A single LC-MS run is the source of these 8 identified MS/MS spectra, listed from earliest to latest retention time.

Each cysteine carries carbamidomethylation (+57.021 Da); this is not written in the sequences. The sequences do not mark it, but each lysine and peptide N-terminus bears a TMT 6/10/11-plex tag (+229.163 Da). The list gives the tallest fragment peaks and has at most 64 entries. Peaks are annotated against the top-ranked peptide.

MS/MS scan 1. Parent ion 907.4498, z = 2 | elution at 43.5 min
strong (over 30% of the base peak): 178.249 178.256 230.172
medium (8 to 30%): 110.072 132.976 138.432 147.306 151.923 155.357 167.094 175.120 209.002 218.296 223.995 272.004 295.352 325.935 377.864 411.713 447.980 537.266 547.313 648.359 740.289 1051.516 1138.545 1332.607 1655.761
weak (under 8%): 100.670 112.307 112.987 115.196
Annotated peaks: y(1) (175.12), y(11) (1051.52), y(12) (1138.55), b(3) (547.31), b(12) (1332.61), immonium H (110.07), intact tag (230.17)
Candidate: GPYESGSGHSSGLGHR
Probability: 90%
Source protein: Hornerin (HRNR, Q86YZ3)

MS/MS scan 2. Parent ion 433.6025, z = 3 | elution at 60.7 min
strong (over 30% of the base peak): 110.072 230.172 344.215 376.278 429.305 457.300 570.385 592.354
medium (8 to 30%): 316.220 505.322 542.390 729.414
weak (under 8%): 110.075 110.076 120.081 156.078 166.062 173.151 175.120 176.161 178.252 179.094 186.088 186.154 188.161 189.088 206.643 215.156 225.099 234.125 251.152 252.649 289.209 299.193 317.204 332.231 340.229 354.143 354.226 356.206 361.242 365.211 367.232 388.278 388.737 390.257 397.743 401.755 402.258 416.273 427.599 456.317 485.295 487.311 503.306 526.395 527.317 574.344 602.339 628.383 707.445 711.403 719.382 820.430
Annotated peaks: y(1) (376.28), y(2) (505.32), y(3) (592.35), y(4) (729.41), y(4)^2+ (365.21), b(1) (344.22), b(2) (457.30), b(3) (570.39), b(4) (707.45), b(4)^2+ (354.23), b(5)^2+ (397.74), y(2)-18 (487.31), y(3)-18 (574.34), y(4)-18 (711.40), y(4)-18^2+ (356.21), b(5)-18^2+ (388.74), a(1) (316.22), a(2) (429.31), a(3) (542.39), p-18^3+ (427.60), HS internal (225.10), LH internal (251.15), HSE internal (354.14), immonium H (110.07), intact tag (230.17)
Candidate: NILHSEK
Probability: 99%
Source protein: FAD-dependent pyridine nucleotide-disulphide oxidoreductase (Dhaf_0851, B8FX28)

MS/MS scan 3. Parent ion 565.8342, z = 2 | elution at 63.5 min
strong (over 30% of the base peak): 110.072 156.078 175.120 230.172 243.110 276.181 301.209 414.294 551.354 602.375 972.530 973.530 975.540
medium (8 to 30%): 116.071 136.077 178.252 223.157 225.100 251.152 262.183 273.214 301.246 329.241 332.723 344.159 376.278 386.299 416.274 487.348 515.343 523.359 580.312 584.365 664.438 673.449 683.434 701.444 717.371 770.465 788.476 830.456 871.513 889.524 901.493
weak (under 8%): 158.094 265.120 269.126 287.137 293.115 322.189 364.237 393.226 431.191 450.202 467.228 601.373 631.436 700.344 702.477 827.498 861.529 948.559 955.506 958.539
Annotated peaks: y(1) (175.12), y(3) (467.23), y(4) (580.31), y(5) (717.37), y(6) (830.46), b(1) (301.21), b(2) (414.29), b(3) (551.35), b(4) (664.44), b(4)^2+ (332.72), b(5) (827.50), y(1)-17 (158.09), y(2)-17 (287.14), y(3)-17 (450.20), y(5)-17 (700.34), a(1) (273.21), a(2) (386.30), a(3) (523.36), IHL internal (364.24), immonium H (110.07), immonium Y (136.08), intact tag (230.17)
Candidate: AIHLYER
Probability: 99%
Source protein: GCN5-related N-acetyltransferase (Dhaf_1377, B8G2B5)

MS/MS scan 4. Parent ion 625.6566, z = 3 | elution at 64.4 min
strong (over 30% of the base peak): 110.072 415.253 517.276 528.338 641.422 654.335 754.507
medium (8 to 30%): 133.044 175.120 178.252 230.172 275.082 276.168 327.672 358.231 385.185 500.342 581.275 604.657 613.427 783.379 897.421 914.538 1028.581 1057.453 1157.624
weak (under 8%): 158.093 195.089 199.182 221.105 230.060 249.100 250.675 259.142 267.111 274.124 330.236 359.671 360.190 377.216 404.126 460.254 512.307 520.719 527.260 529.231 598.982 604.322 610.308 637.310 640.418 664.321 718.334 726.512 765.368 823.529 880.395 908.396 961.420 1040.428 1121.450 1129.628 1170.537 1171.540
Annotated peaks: y(1) (175.12), y(2) (276.17), y(3) (377.22), y(5) (581.28), y(6) (718.33), y(6)^2+ (359.67), y(8) (961.42), y(9) (1121.45), b(1) (358.23), b(2) (415.25), b(3) (528.34), b(4) (641.42), b(5) (754.51), b(6) (914.54), b(7) (1028.58), b(8) (1157.62), y(1)-17 (158.09), y(2)-17 (259.14), y(3)-17 (360.19), y(4)-64 (460.25), y(5)-64 (517.28), y(6)-64 (654.34), y(6)-64^2+ (327.67), y(7)-64 (783.38), y(8)-64 (897.42), y(9)-64 (1057.45), y(10)-64 (1170.54), a(1) (330.24), a(3) (500.34), a(4) (613.43), a(5) (726.51), a(8) (1129.63), p-64^3+ (604.32), HG internal (195.09), EH-18 internal (249.10), EH internal (267.11), IC internal (274.12), CN internal (275.08), CNE internal (404.13), immonium H (110.07), immonium C(cam) (133.04), intact tag (230.17), y(10)-64 isotope (1171.54)
Candidate: QGLLICNEHGM[Oxidation]TTR
Probability: 99%
Source protein: FAD-dependent pyridine nucleotide-disulphide oxidoreductase (Dhaf_4566, B8FWR9)

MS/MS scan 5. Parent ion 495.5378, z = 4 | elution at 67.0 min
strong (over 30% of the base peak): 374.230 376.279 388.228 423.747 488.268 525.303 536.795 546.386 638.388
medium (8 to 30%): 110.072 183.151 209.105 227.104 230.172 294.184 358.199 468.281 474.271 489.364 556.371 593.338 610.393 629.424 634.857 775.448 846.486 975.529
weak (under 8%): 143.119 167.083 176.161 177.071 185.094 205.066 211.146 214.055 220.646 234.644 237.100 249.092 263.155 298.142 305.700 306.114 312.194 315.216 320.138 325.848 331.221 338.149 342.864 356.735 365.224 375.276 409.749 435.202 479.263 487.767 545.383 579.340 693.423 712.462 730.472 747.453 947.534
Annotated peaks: y(1) (376.28), y(2) (489.36), y(3) (546.39), y(4) (693.42), b(1) (331.22), b(2) (468.28), b(2)^2+ (234.64), b(3) (525.30), b(3)^2+ (263.16), b(4) (638.39), b(5) (775.45), b(5)^2+ (388.23), b(6) (846.49), b(6)^2+ (423.75), b(7) (975.53), b(7)^2+ (488.27), b(7)^3+ (325.85), b(8)^2+ (536.80), b(8)^3+ (358.20), b(9)^2+ (593.34), y(4)-64 (629.42), y(5)-64 (730.47), b(7)-18^2+ (479.26), b(10)-18^2+ (634.86), a(4) (610.39), a(5) (747.45), a(7) (947.53), M[Oxidation]G-28 internal (177.07), PI-28 internal (183.15), M[Oxidation]G internal (205.07), HA internal (209.11), PI internal (211.15), EP internal (227.10), TM[Oxidation] internal (249.09), PIT-18 internal (294.18), AEP internal (298.14), TM[Oxidation]G internal (306.11), PIT internal (312.19), HAE-18 internal (320.14), HAE internal (338.15), HAEP internal (435.20), immonium H (110.07), intact tag (230.17)
Candidate: THGIHAEPITM[Oxidation]GLK
Probability: 99%
Source protein: Adenylosuccinate lyase (Dhaf_1473, B8FP00)

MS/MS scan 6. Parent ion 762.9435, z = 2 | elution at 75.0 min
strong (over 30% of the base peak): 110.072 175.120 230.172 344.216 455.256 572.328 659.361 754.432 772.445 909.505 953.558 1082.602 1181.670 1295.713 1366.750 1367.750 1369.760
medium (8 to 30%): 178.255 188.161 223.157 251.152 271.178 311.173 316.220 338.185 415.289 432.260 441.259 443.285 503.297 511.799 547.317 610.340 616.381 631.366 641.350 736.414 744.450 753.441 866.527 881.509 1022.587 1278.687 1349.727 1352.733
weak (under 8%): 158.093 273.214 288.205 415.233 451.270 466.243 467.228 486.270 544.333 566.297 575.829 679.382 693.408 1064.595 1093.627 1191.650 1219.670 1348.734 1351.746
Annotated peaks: y(1) (175.12), y(2) (288.21), y(4) (432.26), y(5) (503.30), y(6) (616.38), y(7) (753.44), y(8) (866.53), y(9) (953.56), y(10) (1082.60), y(11) (1181.67), b(1) (344.22), b(2) (443.29), b(3) (572.33), b(4) (659.36), b(5) (772.45), b(6) (909.51), b(6)^2+ (455.26), b(7) (1022.59), b(7)^2+ (511.80), b(8) (1093.63), b(8)^2+ (547.32), b(9)^2+ (575.83), y(1)-17 (158.09), y(2)-17 (271.18), y(4)-17 (415.23), y(5)-17 (486.27), y(7)-17 (736.41), y(10)-18 (1064.60), b(4)-18 (641.35), b(10)-18 (1219.67), b(10)-18^2+ (610.34), a(1) (316.22), a(2) (415.29), a(3) (544.33), a(4) (631.37), a(5) (744.45), a(6) (881.51), p-17^2+ (754.43), LH-28 internal (223.16), LH internal (251.15), SLH internal (338.19), SLHL internal (451.27), ESLH internal (467.23), immonium H (110.07), intact tag (230.17)
Candidate: NVESLHLAGSIR
Probability: 99%
Source protein: N-acetylmuramoyl-L-alanine amidase (Dhaf_2674, B8FW88)

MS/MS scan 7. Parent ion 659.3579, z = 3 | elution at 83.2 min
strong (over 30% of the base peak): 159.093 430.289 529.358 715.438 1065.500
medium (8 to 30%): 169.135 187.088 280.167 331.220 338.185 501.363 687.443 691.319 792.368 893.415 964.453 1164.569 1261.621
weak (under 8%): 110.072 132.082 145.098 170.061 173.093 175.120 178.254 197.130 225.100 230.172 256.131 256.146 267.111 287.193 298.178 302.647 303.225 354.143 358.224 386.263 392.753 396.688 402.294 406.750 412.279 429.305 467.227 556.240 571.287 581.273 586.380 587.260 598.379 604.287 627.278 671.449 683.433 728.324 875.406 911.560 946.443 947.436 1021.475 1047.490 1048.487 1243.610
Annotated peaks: y(1) (175.12), y(2) (338.19), y(3) (467.23), y(4) (604.29), y(4)^2+ (302.65), y(5) (691.32), y(6) (792.37), y(6)^2+ (396.69), y(7) (893.42), y(8) (964.45), y(9) (1065.50), y(10) (1164.57), y(11) (1261.62), b(1) (331.22), b(2) (430.29), b(3) (529.36), b(4) (715.44), b(6) (911.56), y(4)-17 (587.26), y(7)-18 (875.41), y(8)-18 (946.44), y(9)-18 (1047.49), y(11)-18 (1243.61), b(2)-18 (412.28), a(1) (303.23), a(2) (402.29), a(3) (501.36), a(4) (687.44), TA-28 internal (145.10), PV-28 internal (169.14), TA internal (173.09), PV internal (197.13), SH internal (225.10), HE internal (267.11), PVT-18 internal (280.17), PVT internal (298.18), SHE internal (354.14), immonium H (110.07), immonium W (159.09), intact tag (230.17), y(9)-18 isotope (1048.49)
Candidate: TVVWPVTATTSHEYR
Probability: 99%
Source protein: DUF2812 domain-containing protein (Dhaf_1679, B8FPR1)

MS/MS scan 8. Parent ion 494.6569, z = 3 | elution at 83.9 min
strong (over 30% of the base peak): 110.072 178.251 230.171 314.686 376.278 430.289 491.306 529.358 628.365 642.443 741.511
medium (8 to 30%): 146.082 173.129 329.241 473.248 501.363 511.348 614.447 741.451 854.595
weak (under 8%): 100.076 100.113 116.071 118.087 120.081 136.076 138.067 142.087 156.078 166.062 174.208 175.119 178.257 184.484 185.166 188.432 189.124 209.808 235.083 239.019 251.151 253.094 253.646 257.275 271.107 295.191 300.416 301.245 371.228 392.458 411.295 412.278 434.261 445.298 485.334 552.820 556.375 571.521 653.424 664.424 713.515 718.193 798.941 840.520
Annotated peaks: y(1) (376.28), y(2) (491.31), y(3) (628.37), y(3)^2+ (314.69), y(4) (741.45), y(4)^2+ (371.23), y(5) (840.52), b(1) (329.24), b(2) (430.29), b(3) (529.36), b(4) (642.44), b(5) (741.51), b(6) (854.60), b(2)-18 (412.28), b(3)-18 (511.35), a(1) (301.25), a(3) (501.36), a(4) (614.45), a(5) (713.52), LH internal (251.15), HD internal (253.09), immonium H (110.07), intact tag (230.17)
Candidate: VTVIVLHDK
Probability: 99%
Source protein: FAD-dependent pyridine nucleotide-disulphide oxidoreductase (Dhaf_0860, B8FX37)

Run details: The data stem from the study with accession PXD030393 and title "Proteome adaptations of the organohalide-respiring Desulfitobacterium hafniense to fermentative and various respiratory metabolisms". The origin of the sample is Desulfitobacterium hafniense DCB-2. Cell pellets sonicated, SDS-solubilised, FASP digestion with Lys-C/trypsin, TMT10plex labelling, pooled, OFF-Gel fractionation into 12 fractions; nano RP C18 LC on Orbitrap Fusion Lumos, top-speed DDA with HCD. Sample conditions: strain: DCB-2; material: cells; extract: OFF-Gel peptide fraction; fraction: 10. Digestion enzyme: trypsin. MS2 spectra: HCD, acquired on Orbitrap Fusion Lumos.